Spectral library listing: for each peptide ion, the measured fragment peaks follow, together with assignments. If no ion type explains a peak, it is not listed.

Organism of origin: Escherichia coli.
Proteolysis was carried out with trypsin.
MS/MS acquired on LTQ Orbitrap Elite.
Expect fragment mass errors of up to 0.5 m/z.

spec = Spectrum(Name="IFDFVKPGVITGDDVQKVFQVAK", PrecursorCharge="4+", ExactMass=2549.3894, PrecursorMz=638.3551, peaks={261.06: (8.3, "b2"), 523.67: (7.4, "y9^2"), 622.17: (4.2, "b5"), 667.21: (10.5, "y12^2"), 695.33: (6.1, "b13^2"), 717.79: (9.4, "y13^2"), 725.76: (8.9, "y20^3"), 764.39: (100.0, "y21^3"), 813.18: (21.8, "y22^3")})
Match confidence: 99%